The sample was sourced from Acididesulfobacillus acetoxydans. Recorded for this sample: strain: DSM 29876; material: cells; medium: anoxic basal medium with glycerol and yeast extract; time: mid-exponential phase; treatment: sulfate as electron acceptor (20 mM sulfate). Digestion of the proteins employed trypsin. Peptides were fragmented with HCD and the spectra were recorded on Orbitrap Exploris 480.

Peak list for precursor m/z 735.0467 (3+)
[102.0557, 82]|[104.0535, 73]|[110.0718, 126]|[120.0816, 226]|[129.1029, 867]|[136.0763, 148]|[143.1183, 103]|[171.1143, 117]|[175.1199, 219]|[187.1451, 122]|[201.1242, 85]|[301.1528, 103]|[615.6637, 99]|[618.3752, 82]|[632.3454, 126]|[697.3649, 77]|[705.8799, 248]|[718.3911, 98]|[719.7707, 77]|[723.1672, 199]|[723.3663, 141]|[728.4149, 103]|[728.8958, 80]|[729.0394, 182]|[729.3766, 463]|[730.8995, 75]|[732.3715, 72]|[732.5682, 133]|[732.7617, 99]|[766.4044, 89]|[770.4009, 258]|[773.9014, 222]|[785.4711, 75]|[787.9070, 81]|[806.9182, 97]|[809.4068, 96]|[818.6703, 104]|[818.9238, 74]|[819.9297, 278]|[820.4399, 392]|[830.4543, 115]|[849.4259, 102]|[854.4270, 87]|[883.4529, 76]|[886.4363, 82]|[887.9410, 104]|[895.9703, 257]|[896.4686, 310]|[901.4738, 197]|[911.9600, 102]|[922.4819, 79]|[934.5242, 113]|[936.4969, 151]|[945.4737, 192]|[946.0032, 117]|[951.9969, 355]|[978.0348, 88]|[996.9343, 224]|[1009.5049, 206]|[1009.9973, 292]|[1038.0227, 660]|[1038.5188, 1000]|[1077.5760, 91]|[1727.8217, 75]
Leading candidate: KGDTYVEFGGGRTTAFELVR
ID confidence: high
Modified residues: none
Elemental formula: C98H151N27O31
Calculated mass: 2202.1069 Da
Precursor mass error: +5.1 ppm
Explained intensity: 43%
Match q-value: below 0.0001
From protein: CO-methylating acetyl-CoA synthase (DEACI_1304, A0A8S0WGF2)
Taxon: Acididesulfobacillus acetoxydans
Fragment ions: 175.1199 = y1; 936.4969 = y8; 632.3454 = y12²⁺; 705.8799 = y13²⁺; 770.4009 = y14²⁺; 819.9297 = y15²⁺; 901.4738 = y16²⁺; 951.9969 = y17²⁺; 1009.5049 = y18²⁺; 1038.0227 = y19²⁺; 301.1528 = b3; 697.3649 = y13-NH3²⁺; 729.0394 = p-H2O³⁺; 729.3766 = p-NH3³⁺; 102.0557 = imm(E); 120.0816 = imm(F); 136.0763 = imm(Y); 1038.5188 = y19²⁺ 13C